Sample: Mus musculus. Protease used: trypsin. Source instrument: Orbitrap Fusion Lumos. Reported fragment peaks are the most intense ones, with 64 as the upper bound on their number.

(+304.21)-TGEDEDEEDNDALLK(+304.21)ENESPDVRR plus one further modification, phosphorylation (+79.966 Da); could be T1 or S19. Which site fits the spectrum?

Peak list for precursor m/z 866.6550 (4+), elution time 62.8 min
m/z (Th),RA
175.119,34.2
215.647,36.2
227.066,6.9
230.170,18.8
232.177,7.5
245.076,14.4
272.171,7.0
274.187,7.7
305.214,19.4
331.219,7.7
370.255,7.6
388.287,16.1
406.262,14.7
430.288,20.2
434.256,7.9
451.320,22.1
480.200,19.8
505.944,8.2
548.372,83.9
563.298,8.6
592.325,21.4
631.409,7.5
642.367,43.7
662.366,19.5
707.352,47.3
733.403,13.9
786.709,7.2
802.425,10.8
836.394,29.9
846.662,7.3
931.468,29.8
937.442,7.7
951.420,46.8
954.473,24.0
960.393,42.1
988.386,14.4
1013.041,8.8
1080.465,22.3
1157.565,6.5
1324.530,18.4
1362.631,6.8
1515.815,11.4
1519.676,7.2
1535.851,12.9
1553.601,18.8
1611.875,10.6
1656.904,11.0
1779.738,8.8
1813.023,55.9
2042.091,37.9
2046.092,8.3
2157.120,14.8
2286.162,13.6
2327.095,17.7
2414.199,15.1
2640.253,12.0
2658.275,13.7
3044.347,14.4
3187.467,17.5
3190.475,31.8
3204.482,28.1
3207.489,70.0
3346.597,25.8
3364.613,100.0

It is on S19, making the peptide (+304.21)-TGEDEDEEDNDALLK(+304.21)ENES(+79.97)PDVRR. A modification at S19 accounts for b4+ at 707.352, b5+ at 836.394 and b6+ at 951.420, whereas one at T1 does not.

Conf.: very strong
Fragment annotation: 175.119 y1+; 215.647 y3++; 305.214 intact tag; 331.219 y2+; 406.262 b1+; 430.288 y3+; 592.325 b3+; 642.367 y5+; 707.352 b4+; 836.394 b5+; 951.420 b6+; 954.473 y8-H3PO4+; 1080.465 b7+; 1324.530 b9+; 1362.631 b19-H3PO4++; 1515.815 y10-H3PO4+; 1553.601 b11+; 1813.023 y13-H3PO4+; 2042.091 y15-H3PO4+; 2157.120 y16-H3PO4+; 2286.162 y17-H3PO4+